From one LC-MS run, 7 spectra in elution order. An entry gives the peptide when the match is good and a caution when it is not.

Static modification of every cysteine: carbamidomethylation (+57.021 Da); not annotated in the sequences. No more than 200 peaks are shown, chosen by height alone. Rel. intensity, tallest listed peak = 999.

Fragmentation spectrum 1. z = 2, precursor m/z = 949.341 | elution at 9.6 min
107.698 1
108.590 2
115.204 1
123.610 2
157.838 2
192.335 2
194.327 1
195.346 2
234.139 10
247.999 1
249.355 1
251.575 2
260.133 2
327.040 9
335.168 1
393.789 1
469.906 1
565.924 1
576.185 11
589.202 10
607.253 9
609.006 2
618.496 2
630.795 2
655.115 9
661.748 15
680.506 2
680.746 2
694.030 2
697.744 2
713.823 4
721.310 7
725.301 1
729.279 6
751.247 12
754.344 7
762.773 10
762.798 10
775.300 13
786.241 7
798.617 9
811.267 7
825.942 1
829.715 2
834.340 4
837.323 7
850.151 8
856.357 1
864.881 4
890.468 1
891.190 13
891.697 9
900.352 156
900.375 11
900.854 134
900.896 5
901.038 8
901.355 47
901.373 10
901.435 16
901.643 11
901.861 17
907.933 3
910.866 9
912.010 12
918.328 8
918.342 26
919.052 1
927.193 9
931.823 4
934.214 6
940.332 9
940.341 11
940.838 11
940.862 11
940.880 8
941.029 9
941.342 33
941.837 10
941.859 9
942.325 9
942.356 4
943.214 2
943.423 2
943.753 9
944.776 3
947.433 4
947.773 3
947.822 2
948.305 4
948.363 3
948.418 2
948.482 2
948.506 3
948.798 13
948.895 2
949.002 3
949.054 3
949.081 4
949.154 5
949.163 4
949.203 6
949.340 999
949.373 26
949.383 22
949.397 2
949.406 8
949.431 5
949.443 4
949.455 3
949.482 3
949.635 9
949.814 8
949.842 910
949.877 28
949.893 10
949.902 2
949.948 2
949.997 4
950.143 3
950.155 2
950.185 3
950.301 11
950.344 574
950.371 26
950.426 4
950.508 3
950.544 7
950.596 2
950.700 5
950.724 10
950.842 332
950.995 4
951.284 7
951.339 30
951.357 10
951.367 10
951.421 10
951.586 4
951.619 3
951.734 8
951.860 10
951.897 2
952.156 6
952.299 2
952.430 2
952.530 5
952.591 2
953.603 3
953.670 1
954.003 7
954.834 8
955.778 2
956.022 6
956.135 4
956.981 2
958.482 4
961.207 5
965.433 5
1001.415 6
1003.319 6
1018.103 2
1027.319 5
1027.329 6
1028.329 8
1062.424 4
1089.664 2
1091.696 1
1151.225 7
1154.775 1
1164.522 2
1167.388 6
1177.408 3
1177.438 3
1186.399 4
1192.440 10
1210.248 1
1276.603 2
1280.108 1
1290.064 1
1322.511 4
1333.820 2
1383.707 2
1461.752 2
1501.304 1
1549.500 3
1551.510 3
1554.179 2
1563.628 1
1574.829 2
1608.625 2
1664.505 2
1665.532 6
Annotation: no assignments
Rank 1: no peptide assigned

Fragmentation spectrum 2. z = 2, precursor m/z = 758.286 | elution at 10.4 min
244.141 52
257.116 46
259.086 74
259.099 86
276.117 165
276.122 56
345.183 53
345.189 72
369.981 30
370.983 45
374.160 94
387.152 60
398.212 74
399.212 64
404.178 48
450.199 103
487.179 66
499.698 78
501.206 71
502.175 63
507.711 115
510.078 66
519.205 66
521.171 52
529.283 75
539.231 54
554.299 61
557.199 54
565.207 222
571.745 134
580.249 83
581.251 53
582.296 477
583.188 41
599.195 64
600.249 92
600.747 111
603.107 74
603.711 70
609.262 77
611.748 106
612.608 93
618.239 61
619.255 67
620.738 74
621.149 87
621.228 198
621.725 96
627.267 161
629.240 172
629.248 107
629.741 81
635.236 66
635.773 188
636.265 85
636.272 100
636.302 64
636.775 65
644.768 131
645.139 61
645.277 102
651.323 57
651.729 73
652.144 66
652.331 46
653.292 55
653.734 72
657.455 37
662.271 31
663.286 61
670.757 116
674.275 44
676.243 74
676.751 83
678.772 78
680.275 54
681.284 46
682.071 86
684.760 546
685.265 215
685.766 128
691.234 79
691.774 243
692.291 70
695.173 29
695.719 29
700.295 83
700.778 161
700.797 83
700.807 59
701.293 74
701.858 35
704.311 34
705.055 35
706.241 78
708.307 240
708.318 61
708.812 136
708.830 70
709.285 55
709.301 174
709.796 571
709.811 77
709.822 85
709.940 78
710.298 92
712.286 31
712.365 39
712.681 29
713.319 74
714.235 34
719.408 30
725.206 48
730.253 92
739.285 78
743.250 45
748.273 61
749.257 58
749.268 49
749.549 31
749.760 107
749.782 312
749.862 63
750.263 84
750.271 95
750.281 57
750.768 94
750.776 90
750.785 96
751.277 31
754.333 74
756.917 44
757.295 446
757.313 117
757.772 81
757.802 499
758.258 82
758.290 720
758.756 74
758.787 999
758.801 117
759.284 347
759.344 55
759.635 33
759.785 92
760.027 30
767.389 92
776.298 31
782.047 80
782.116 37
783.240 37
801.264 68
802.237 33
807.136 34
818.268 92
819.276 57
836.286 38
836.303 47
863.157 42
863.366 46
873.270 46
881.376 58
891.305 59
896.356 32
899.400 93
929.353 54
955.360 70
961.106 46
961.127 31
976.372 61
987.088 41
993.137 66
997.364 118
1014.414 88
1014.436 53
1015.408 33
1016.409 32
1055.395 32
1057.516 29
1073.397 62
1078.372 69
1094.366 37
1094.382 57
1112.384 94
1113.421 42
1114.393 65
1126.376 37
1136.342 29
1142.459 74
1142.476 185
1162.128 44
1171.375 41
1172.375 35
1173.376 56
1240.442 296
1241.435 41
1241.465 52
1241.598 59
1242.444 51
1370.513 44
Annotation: 276.117 [y2 +QE]; 404.178 [y3 +Q]; 519.205 [y4 +D]; 749.257 [y6 +N(deam)D]; 1171.375 [y10]; 244.141 [b2 +SR]; 345.189 [b3 +T]; 529.283 [b5 +PS]; 997.364 [b9]; 1112.384 [b10 +D]; 1240.442 [b11 +Q]; 620.738 [b11 2+]; 684.760 [b12 2+ +Q]; 387.152 [y3-NH3]; 502.175 [y4-NH3]; 818.268 [y7-H3PO4]; 1073.397 [y10-H3PO4]; 706.241 [y12-NH3 2+]; 582.296 [b6-H2O]; 750.271 [b7-NH3]; 899.400 [b9-H3PO4]; 450.199 [b9-H3PO4 2+]; 1014.414 [b10-H3PO4]; 1094.382 [b10-H2O]; 507.711 [b10-H3PO4 2+]; 1142.476 [b11-H3PO4]; 571.745 [b11-H3PO4 2+]; 635.773 [b12-H3PO4 2+]; 676.243 [b12-NH3 2+]; 709.301 [precursor-H3PO4 2+]; 749.268 [precursor-H2O 2+]; 749.760 [precursor-NH3 2+]; 487.179 [int. DDQQ]; 636.272 [b12-H3PO4 2+ isotope]; 636.775 [b12-H3PO4 2+ 2nd isotope]; 685.265 [b12 2+ isotope]; 685.766 [b12 2+ 2nd isotope]; 750.263 [precursor-NH3 2+ isotope]; 750.768 [precursor-NH3 2+ 2nd isotope]; 819.276 [y7-H3PO4 isotope]; 1015.408 [b10-H3PO4 isotope]; 1016.409 [b10-H3PO4 2nd isotope]; 1172.375 [y10 isotope]; 1241.435 [b11 isotope]; 1242.444 [b11 2nd isotope]
Rank 1: SRTPSAS(ph)N(deam)DDQQE (0.35); else something unlisted (0.65)

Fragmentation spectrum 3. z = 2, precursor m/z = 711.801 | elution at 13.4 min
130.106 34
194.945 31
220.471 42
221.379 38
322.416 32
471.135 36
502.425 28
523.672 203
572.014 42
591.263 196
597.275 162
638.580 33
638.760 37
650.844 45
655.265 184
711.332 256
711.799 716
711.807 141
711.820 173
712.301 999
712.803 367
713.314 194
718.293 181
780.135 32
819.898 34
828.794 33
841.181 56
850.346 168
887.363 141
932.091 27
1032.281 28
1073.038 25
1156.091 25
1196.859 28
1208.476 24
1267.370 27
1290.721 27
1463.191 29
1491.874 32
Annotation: no assignments
Rank 1: unknown

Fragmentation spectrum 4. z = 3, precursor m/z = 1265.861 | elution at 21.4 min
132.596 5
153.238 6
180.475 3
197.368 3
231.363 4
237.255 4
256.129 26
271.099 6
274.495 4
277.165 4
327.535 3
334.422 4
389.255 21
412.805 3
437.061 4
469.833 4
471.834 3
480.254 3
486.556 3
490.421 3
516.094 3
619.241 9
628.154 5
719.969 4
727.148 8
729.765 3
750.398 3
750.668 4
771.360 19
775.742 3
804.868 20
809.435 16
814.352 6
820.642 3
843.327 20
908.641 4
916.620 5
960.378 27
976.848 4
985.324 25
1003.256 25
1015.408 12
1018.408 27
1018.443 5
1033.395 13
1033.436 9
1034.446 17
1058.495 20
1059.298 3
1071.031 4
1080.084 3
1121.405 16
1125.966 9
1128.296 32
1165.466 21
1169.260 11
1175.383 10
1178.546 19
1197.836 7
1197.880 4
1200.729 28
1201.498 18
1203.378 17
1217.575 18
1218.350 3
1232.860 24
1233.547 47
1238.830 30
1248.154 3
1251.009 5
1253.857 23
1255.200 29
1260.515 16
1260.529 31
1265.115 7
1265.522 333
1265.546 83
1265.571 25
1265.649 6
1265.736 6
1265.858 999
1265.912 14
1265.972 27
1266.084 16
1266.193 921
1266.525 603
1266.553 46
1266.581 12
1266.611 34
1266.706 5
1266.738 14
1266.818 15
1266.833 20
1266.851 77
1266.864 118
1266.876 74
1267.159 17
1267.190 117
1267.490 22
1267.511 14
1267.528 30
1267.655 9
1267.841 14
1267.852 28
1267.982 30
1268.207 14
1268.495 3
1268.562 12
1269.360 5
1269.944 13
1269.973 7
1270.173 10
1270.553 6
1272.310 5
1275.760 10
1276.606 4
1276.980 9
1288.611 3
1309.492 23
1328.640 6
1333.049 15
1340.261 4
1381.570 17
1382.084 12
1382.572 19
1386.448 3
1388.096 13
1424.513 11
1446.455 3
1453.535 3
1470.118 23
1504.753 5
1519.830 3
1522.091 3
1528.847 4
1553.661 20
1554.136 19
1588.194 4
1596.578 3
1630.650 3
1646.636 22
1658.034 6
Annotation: 389.255 [y3 +TLR]; 1018.408 [y19 2+]; 1125.966 [y21 2+ +SQ]; 1333.049 [y25 2+]; 1381.570 [y26 2+ +P]; 1553.661 [y29 2+ +SQE]; 1033.395 [b11]; 1058.495 [y10-NH3]; 1015.408 [b11-H2O]; 1232.860 [precursor-H3PO4 3+]; 1265.522 [precursor 3+]
Rank 1: EASDGTGASQEPPTTDSQEAQS(ph)PGHSSAGQEGEDTLR with an M+1 precursor (0.15); else EASDGTGASQEPPTTDSQEAQSPGHSS(ph)AGQEGEDTLR with an M+1 precursor (0.15); else EASDGTGASQEPPTTDSQEAQSPGHS(ph)SAGQEGEDTLR with an M+1 precursor (0.10); else something unlisted (0.60)

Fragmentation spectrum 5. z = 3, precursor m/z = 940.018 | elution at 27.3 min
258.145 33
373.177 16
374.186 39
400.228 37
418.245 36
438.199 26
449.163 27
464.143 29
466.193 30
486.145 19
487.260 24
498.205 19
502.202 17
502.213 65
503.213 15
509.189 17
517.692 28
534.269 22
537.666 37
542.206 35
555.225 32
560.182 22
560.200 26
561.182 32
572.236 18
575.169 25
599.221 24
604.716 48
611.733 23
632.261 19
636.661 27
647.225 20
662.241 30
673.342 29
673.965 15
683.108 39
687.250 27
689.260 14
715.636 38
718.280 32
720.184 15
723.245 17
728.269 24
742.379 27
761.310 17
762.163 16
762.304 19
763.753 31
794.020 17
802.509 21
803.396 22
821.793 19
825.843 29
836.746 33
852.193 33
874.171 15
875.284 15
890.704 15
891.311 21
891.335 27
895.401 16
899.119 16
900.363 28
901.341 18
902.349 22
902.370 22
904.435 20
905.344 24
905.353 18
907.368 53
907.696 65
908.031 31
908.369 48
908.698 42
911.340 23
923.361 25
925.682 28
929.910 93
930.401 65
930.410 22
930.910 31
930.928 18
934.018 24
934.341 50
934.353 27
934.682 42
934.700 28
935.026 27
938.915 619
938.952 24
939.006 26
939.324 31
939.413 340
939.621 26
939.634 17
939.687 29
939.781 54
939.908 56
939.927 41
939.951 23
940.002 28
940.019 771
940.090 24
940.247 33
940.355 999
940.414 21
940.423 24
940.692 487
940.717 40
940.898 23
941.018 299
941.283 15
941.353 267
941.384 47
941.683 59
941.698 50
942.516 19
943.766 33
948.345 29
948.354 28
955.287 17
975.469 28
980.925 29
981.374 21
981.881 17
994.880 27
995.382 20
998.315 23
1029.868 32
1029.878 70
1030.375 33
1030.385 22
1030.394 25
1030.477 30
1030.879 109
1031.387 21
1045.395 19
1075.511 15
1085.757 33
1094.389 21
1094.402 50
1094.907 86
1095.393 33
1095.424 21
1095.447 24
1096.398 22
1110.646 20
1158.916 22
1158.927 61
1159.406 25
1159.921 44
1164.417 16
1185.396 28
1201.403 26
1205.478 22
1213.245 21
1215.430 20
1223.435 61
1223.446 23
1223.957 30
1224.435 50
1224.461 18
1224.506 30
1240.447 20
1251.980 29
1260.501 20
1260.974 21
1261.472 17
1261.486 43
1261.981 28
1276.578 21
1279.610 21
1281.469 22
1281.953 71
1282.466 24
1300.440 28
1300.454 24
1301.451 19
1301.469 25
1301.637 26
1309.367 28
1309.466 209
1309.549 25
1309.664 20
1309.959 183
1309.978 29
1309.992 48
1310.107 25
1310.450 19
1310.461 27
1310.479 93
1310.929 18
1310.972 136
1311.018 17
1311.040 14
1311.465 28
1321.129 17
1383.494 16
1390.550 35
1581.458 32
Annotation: 418.245 [y3 +DRK]; 718.280 [y12 2+]; 948.345 [y16 2+]; 1029.878 [y17 2+ +Y]; 1094.402 [y18 2+ +E]; 1158.916 [y19 2+ +E]; 1223.446 [y20 2+ +E]; 1309.466 [y22 2+ +GD]; 258.145 [b3 +SIG]; 373.177 [b4 +D]; 502.213 [b5 +E]; 923.361 [b8 +EEY]; 1383.494 [b12]; 400.228 [y3-H2O]; 555.225 [y10-H3PO4 2+]; 1045.395 [y18-H3PO4 2+]; 1300.454 [y22-H2O 2+]; 905.344 [b8-H2O]; 907.368 [precursor-H3PO4 3+]; 934.018 [precursor-H2O 3+]; 934.341 [precursor-NH3 3+]; 940.019 [precursor 3+]; 509.189 [int. EYDT]; 503.213 [b5 isotope]; 907.696 [precursor-H3PO4 3+ isotope]; 908.031 [precursor-H3PO4 3+ 2nd isotope]; 908.369 [precursor-H3PO4 3+ 3rd isotope]; 934.353 [precursor-H2O 3+ isotope]; 934.682 [precursor-H2O 3+ 2nd isotope]; 940.355 [precursor 3+ isotope]; 940.692 [precursor 3+ 2nd isotope]; 1030.375 [y17 2+ isotope]; 1030.385 [y17 2+ isotope]; 1094.907 [y18 2+ isotope]; 1223.957 [y20 2+ isotope]; 1224.461 [y20 2+ 2nd isotope]; 1309.959 [y22 2+ isotope]
Rank 1: SIGDEEEYDTDEIDS(ph)SSMSDDDRK (0.25); else SIGDEEEYDTDEIDSSSMS(ph)DDDRK (0.25); else SIGDEEEYDTDEIDSS(ph)SMSDDDRK (0.20); else SIGDEEEYDTDEIDSSS(ph)MSDDDRK (0.15)

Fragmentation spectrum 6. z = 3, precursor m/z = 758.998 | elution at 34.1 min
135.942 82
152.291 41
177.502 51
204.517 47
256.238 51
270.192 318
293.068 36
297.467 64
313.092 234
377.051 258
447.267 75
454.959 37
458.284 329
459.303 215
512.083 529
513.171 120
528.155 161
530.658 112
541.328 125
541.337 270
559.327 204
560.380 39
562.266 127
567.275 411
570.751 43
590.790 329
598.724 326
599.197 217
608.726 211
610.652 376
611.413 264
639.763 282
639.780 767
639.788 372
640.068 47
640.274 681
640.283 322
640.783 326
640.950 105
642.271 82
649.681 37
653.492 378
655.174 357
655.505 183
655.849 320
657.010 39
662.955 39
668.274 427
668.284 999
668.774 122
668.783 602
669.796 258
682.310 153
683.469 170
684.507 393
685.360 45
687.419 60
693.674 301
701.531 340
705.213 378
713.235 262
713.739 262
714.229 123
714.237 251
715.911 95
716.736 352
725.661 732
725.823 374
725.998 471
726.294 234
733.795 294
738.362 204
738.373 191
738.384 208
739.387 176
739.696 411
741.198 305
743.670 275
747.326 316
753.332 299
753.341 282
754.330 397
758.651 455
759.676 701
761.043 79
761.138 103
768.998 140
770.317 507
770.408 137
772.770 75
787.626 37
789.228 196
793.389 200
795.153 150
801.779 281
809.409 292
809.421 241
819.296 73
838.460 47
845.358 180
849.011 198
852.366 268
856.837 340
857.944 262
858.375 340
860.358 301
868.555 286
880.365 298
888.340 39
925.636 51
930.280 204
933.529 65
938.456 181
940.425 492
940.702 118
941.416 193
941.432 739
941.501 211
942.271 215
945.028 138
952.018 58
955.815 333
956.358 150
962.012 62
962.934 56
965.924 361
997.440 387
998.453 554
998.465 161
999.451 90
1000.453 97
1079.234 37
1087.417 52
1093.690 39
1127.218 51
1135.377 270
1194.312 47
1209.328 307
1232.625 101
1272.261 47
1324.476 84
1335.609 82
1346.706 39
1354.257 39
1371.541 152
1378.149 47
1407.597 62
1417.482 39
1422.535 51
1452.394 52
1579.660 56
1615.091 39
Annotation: 738.384 [y6]; 809.421 [y7 +A]; 938.456 [y8 +E]; 639.780 [y10 2+ +PY(ph)]; 668.284 [y11 2+ +G]; 753.341 [y13 2+ +GL]; 270.192 [b2 +LR]; 770.317 [b5 +EQY(ph)]; 940.425 [b7 +GL]; 997.440 [b8 +G]; 733.795 [b11 2+ +PY(ph)E]; 541.337 [y5-H3PO4]; 590.790 [y10-H3PO4 2+]; 860.358 [b14-H2O 2+]; 965.924 [b16-NH3 2+]; 753.332 [precursor-NH3 3+]; 668.783 [y11 2+ isotope]; 739.387 [y6 isotope]
Rank 1: LREQY(ph)GLGPY(ph)EAVTPLT(ph)K (0.55); else LREQY(ph)GLGPY(ph)EAVT(ph)PLTK (0.35)

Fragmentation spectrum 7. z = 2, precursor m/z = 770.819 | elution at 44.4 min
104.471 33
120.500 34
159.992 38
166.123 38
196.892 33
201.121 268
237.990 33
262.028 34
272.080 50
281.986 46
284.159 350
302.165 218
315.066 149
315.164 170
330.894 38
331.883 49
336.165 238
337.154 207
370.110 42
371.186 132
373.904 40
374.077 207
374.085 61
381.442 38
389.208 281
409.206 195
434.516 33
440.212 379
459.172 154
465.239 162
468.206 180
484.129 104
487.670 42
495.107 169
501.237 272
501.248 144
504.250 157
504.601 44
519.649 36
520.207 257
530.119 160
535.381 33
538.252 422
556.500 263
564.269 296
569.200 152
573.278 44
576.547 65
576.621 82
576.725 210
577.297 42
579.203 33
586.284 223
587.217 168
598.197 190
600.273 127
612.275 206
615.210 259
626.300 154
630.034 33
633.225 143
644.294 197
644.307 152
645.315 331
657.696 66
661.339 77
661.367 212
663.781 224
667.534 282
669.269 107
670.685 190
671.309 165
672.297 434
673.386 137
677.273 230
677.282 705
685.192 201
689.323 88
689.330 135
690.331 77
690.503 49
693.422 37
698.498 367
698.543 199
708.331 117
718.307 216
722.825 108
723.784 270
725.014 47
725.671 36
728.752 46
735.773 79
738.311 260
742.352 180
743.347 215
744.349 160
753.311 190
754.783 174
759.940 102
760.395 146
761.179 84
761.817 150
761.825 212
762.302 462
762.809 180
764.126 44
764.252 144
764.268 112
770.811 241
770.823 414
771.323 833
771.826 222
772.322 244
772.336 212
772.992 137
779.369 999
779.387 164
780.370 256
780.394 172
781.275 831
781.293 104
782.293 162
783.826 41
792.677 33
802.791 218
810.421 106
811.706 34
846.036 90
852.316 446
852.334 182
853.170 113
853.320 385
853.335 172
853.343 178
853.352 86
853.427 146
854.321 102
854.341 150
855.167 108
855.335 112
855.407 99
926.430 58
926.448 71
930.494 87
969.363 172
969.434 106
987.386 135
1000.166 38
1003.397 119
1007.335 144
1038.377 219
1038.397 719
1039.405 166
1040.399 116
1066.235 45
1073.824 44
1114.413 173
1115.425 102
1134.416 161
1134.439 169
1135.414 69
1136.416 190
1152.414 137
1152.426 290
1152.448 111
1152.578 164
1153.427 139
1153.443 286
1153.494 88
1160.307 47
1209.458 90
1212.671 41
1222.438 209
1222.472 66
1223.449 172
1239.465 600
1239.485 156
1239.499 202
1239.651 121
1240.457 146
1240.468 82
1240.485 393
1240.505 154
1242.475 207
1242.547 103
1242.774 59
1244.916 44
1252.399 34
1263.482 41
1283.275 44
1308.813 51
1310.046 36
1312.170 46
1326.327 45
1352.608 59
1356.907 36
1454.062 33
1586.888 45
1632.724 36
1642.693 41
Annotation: 409.206 [y3 +FDK]; 538.252 [y4 +E]; 781.275 [y5 +Y(ph)]; 852.316 [y6 +A]; 1038.397 [y7 +W]; 1152.448 [y8 +N]; 576.725 [y8 2+]; 1239.465 [y9 +S]; 302.165 [b3 +STL]; 389.208 [b4 +S]; 689.330 [b6 +NW]; 1003.397 [b8 +AY(ph)]; 764.252 [y5-NH3]; 1134.439 [y8-H2O]; 1222.438 [y9-NH3]; 718.307 [y11-H2O 2+]; 284.159 [b3-H2O]; 371.186 [b4-H2O]; 671.309 [b6-H2O]; 672.297 [b6-NH3]; 742.352 [b7-H2O]; 743.347 [b7-NH3]; 1114.413 [b9-H2O]; 761.817 [precursor-H2O 2+]; 762.302 [precursor-NH3 2+]; 770.823 [precursor 2+]; 315.164 [int. LSN]; 501.248 [int. LSNW]; 690.331 [b6 isotope]; 744.349 [b7-NH3 isotope]; 762.809 [precursor-NH3 2+ isotope]; 853.320 [y6 isotope]; 1039.405 [y7 isotope]; 1115.425 [b9-H2O isotope]; 1223.449 [y9-NH3 isotope]
Rank 1: STLSNWAY(ph)EFDK (0.99)

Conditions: Sampled organism(s): Homo sapiens. Sample details: strain: HEK293T; material: cell lysate; extract: TiO2 phosphopeptide enrichment. Proteins were cut into peptides with trypsin.